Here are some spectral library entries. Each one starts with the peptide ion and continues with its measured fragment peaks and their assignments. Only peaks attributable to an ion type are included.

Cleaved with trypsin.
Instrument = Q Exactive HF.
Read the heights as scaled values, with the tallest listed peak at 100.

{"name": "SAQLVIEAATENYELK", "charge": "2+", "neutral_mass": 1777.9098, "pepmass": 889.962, "peaks": [[287.135, 100, "b3"], [1280.639, 93, "y11"], [400.219, 81, "b4"], [1167.549, 59, "y10"], [499.287, 45, "b5"], [1038.501, 36, "y9"], [101.071, 31, "imm Q"], [1379.704, 29, "y12"], [967.469, 27, "y8"], [129.102, 22, "y1-H2O"], [147.112, 21, "y1"], [159.076, 20, "b2"], [136.076, 14, "imm Y"], [213.160, 13, "LV internal"], [242.150, 12, "QL internal"], [200.102, 11, "AQ internal"], [666.342, 10, "y5"], [382.206, 10, "b4-H2O"], [896.432, 10, "y7"], [341.218, 9, "QLV internal"], [1492.783, 9, "y13"], [372.225, 9, "a4"], [481.275, 9, "b5-H2O"], [260.197, 8, "y2"], [371.227, 8, "y3-H2O"], [471.290, 7, "a5"], [185.164, 6, "LV-CO internal"]]}
Match confidence: very high

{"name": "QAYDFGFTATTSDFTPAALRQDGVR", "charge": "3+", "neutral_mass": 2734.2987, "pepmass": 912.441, "peaks": [[1056.027, 100, "y20++"], [953.983, 63, "y18++"], [331.209, 56, "y3"], [1129.565, 45, "y21++"], [903.459, 42, "y17++"], [665.863, 37, "y12++"], [1027.516, 36, "y19++"], [867.940, 34, "y16++"], [136.076, 32, "imm Y"], [200.103, 31, "b2"], [1268.606, 28, "y23++"], [906.433, 27, "prec-H2O+++"], [1187.076, 27, "y22++"], [461.165, 26, "b4-NH3"], [172.108, 24, "a2"], [460.180, 21, "b4-H2O"], [363.166, 18, "b3"], [120.081, 16, "imm F"], [279.097, 16, "YD internal"], [346.139, 16, "b3-NH3"], [817.416, 15, "y15++"], [182.092, 14, "b2-H2O"], [175.119, 13, "y1"], [1065.572, 11, "y10-NH3"], [665.255, 11, "b6-NH3"], [608.235, 10, "b5-NH3"], [767.395, 10, "y14++ 13C"], [766.891, 8, "y14++"], [478.192, 8, "b4"], [183.076, 6, "b2-NH3"], [541.806, 6, "y10++"], [235.107, 6, "AY internal"], [306.145, 5, "GFT internal"]]}
Match confidence: very high

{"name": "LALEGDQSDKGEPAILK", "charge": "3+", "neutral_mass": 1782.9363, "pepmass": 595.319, "peaks": [[157.133, 100, "a2"], [185.128, 85, "b2"], [679.350, 53, "y13++"], [260.196, 51, "y2"], [800.412, 50, "y15++"], [227.175, 48, "IL internal"], [743.871, 46, "y14++"], [147.112, 39, "y1"], [169.097, 39, "PA internal"], [541.370, 34, "y5"], [129.102, 31, "y1-H2O"], [835.929, 28, "y16++"], [215.138, 21, "LE-CO internal"], [243.133, 19, "LE internal"], [727.432, 17, "y7"], [130.086, 15, "y1-NH3"], [282.180, 15, "PAI internal"], [735.367, 14, "y14-H2O++ 13C"], [734.866, 13, "y14-H2O++"], [199.180, 13, "IL-CO internal"], [1057.586, 12, "y10"], [1340.633, 11, "b13"], [593.326, 11, "y11++"], [584.812, 10, "y11-NH3++"], [373.280, 10, "y3"], [298.212, 10, "b3"], [242.186, 8, "y2-H2O"], [301.114, 8, "GDQ internal"], [855.527, 8, "y8"], [395.264, 7, "PAIL internal"], [1357.690, 6, "y13"]]}
Match confidence: very high